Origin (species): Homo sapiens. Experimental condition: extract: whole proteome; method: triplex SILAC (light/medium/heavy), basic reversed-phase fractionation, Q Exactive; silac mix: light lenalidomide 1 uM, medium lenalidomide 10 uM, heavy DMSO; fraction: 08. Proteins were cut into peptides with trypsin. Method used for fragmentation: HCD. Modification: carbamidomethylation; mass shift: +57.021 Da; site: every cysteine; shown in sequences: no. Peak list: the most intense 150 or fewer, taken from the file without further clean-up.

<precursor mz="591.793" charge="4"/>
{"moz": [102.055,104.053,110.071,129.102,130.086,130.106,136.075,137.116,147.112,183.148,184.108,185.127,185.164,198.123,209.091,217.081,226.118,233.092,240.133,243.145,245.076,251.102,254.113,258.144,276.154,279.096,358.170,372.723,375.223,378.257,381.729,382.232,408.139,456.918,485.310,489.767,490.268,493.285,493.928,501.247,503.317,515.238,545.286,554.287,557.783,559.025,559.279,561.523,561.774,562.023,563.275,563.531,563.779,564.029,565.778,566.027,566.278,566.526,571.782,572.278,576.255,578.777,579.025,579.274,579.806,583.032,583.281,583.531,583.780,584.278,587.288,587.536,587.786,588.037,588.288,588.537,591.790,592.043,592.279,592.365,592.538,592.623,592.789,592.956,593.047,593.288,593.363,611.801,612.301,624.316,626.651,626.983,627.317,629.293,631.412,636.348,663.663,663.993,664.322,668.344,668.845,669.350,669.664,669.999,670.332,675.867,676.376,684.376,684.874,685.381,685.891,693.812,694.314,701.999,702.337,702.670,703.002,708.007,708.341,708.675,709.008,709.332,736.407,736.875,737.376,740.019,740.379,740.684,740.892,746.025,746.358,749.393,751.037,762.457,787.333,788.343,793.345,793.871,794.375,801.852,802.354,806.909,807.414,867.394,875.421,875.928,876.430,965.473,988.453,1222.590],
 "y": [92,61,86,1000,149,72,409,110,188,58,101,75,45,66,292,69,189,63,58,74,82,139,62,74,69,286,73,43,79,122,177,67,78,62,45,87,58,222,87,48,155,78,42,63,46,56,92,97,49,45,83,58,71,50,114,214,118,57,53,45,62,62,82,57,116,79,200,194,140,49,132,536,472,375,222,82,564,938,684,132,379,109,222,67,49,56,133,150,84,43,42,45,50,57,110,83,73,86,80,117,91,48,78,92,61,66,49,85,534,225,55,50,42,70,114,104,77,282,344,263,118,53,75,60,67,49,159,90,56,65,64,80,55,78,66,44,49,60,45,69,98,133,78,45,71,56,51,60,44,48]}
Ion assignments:
102.055  imm. E
104.053  imm. M
110.071  imm. H
129.102  y1-H2O
130.086  y1-NH3
130.106  y1-H2O isotope
136.075  imm. Y
147.112  y1
226.118  b2-NH3
243.145  b2
258.144  y2-H2O
276.154  y2
358.170  b3
372.723  y6-H2O++
375.223  y3
381.729  y6++
382.232  y6++ isotope
485.310  y4-H2O
489.767  y8++
490.268  y8++ isotope
503.317  y4
515.238  b8++
545.286  y9-H2O++
554.287  y9++
571.782  b9++
572.278  b9++ isotope
587.288  precursor-H2O++++
587.536  precursor-NH3++++
587.786  precursor-NH3++++ isotope
588.037  precursor-NH3++++ 2nd isotope
588.288  precursor-NH3++++ 3rd isotope
591.790  precursor++++
592.043  precursor++++ isotope
611.801  y10++
612.301  y10++ isotope
626.651  y15+++
626.983  y15+++ isotope
627.317  y15+++ 2nd isotope
629.293  b10++
631.412  y5
668.344  y11++
668.845  y11++ isotope
669.350  y11++ 2nd isotope
669.664  y16+++
669.999  y16+++ isotope
670.332  y16+++ 2nd isotope
693.812  b11++
694.314  b11++ isotope
708.007  y17+++
708.341  y17+++ isotope
708.675  y17+++ 2nd isotope
709.008  y17+++ 3rd isotope
736.875  y12++
737.376  y12++ isotope
740.019  b18+++
762.457  y6
793.345  b13-NH3++
801.852  b13++
802.354  b13++ isotope
875.421  y14++
875.928  y14++ isotope
876.430  y14++ 2nd isotope
1222.590  y10
Assignment: NKDEKYNHIDESEMKKVEK
Estimated probability: 0.99
Monoisotopic mass: 2363.1427 Da | Intensity explained: 51% | Protein match: Heat shock protein 105 kDa (HSPH1, Q92598) | Location: 735-753 | Taxon: Homo sapiens | Measured neutral mass: 2363.143 Da